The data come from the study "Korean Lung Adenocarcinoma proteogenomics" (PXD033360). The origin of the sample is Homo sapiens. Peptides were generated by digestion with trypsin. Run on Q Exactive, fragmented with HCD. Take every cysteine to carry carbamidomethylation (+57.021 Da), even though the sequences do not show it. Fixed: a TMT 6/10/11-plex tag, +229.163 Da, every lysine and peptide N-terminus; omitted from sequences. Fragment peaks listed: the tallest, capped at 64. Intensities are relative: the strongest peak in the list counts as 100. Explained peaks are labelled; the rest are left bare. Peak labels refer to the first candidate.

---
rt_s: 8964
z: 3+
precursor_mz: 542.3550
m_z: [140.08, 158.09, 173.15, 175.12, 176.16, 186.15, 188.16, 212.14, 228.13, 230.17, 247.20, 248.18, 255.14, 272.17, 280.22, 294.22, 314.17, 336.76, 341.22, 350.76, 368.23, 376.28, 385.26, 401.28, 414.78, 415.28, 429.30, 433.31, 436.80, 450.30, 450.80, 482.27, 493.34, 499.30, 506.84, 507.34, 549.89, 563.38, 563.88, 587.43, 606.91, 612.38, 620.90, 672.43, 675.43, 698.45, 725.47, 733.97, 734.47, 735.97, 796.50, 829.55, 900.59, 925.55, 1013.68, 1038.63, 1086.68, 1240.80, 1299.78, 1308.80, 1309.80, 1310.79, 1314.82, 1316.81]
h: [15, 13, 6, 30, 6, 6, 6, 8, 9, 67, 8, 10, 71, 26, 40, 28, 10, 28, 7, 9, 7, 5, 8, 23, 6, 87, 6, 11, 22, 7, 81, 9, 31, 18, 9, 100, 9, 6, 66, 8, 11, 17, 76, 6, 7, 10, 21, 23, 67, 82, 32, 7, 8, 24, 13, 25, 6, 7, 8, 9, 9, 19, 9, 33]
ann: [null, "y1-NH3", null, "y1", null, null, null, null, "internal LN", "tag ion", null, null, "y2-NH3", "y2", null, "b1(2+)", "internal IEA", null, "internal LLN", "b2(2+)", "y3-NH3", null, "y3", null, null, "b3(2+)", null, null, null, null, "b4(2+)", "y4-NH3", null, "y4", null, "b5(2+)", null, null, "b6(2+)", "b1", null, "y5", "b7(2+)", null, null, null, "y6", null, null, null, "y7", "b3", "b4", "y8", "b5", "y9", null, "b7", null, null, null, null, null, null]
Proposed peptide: KIEALLNLPR
Posterior probability: 0.99
Other contenders: none in contention
Modifications: only the fixed ones; Chemical formula: C69[13C]8H135N17[15N]2O18; Precursor error: -0.6 ppm; Explained intensity: 61%; Observed mass: 1624.043 Da